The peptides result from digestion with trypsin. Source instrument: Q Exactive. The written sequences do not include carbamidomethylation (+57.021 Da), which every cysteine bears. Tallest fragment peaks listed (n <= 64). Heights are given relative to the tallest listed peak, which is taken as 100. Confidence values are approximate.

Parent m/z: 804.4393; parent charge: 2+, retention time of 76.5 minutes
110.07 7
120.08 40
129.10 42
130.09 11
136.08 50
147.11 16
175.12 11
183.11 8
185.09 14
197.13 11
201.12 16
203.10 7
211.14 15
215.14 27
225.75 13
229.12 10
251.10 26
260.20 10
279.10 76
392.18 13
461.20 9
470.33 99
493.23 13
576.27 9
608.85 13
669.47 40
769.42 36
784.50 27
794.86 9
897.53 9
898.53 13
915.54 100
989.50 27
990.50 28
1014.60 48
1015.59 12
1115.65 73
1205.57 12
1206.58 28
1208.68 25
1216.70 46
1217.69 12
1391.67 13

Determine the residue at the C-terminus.
Lysine (K).

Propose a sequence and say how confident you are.
YDITTVMDAKPLLK - high, 99%

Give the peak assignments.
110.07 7 n/a
120.08 40 n/a
129.10 42 y1-H2O
130.09 11 y1-NH3
136.08 50 imm Y
147.11 16 y1
175.12 11 n/a
183.11 8 internal TV-H2O
185.09 14 internal TT-H2O
197.13 11 internal IT-H2O
201.12 16 internal TV
203.10 7 internal TT
211.14 15 internal PL
215.14 27 internal IT
225.75 13 n/a
229.12 10 internal DI
251.10 26 a2
260.20 10 y2
279.10 76 b2
392.18 13 b3
461.20 9 n/a
470.33 99 y4
493.23 13 b4
576.27 9 b5-H2O
608.85 13 y11^2+
669.47 40 y6
769.42 36 n/a
784.50 27 y7
794.86 9 n/a
897.53 9 y8-H2O
898.53 13 n/a
915.54 100 y8
989.50 27 n/a
990.50 28 n/a
1014.60 48 y9
1015.59 12 n/a
1115.65 73 y10
1205.57 12 n/a
1206.58 28 n/a
1208.68 25 n/a
1216.70 46 y11
1217.69 12 n/a
1391.67 13 n/a

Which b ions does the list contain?
b2, b3 and b4.

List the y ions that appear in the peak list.
y1, y2, y4, y6, y7, y8, y9, y10 and y11.